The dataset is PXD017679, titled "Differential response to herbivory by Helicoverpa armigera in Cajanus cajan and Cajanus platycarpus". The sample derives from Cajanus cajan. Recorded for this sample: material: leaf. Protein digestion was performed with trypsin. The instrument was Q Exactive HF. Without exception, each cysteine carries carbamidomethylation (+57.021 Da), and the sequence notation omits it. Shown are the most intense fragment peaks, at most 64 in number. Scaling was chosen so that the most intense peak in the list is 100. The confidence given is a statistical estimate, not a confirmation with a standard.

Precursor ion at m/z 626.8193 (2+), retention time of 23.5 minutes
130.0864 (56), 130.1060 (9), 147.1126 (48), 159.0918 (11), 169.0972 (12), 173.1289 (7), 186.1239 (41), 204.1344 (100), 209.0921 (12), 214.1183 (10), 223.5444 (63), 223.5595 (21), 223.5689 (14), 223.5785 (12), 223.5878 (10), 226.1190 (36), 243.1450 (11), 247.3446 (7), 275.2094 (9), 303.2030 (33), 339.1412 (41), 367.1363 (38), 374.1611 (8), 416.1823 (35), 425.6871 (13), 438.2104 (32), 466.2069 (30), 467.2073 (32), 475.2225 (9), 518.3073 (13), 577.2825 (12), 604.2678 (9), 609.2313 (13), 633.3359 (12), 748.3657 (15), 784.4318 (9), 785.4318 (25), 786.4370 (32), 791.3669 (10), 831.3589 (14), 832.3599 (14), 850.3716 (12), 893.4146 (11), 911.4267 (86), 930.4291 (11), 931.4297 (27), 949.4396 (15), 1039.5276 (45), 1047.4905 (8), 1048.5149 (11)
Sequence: VNKYDDGWKK
ID confidence: secure
Alternative assignments: none
Chemical formula: C57H85N15O17
Mass error: -0.6 ppm
Matched intensity: 32%
Backbone bonds with an ion: 8 of 9
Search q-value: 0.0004
Species: Cajanus cajan
Stretches of unproven order: G7-W8
Assignments:
m/z 147.11: y1
m/z 275.21: y2
m/z 518.31: y4
m/z 633.34: y5
m/z 748.37: y6
m/z 911.43: y7
m/z 1039.53: y8
m/z 577.28: y9²⁺
m/z 214.12: b2
m/z 130.09: y1-NH3
m/z 893.41: y7-H2O
m/z 186.12: a2
m/z 159.09: Imm-W